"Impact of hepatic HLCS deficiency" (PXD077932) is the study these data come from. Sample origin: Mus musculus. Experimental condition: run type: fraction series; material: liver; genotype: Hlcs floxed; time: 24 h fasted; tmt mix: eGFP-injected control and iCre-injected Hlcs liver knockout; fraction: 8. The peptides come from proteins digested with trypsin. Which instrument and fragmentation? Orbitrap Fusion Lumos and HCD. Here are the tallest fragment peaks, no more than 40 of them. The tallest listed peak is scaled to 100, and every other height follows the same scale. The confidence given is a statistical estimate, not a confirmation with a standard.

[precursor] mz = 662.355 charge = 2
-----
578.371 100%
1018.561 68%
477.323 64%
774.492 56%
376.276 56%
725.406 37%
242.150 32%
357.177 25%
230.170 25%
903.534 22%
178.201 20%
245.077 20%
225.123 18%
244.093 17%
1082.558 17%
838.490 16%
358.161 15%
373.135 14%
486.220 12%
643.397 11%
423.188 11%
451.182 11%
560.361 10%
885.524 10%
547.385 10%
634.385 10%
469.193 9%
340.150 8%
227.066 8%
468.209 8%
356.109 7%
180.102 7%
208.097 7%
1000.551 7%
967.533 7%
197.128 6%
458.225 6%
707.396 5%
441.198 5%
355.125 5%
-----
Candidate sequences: {"LQDELM(+15.99)TTK(+229.16)": "99%"}
Mods: oxidation on M6 and a TMT 6/10/11-plex tag on K9
Formula: C53[13C]4H99N12[15N]O20S
Monoisotopic mass: 1322.6955 Da
Share of listed intensity explained: 85%
Bond coverage: 7 of 8
Species: Mus musculus
Residues the ladder does not order: L1-Q2
Annotated peaks: y1 at 376.28; y2 at 477.32; y3 at 578.37; y4 at 725.41; y5 at 838.49; y6 at 967.53; y7 at 1082.56; b2 at 242.15; b3 at 357.18; b4 at 486.22; y3-H2O at 560.36; y4-H2O at 707.40; y5-CH4SO at 774.49; y6-CH4SO at 903.53; y7-CH4SO at 1018.56; b2-NH3 at 225.12; b3-NH3 at 340.15; b4-H2O at 468.21; b4-NH3 at 469.19; a4 at 458.23; int(DE-H2O) at 227.07; int(QD) at 244.09; int(DE) at 245.08; int(QDE-H2O) at 355.13; int(DEL) at 358.16; int(QDE) at 373.14; whole tag at 230.17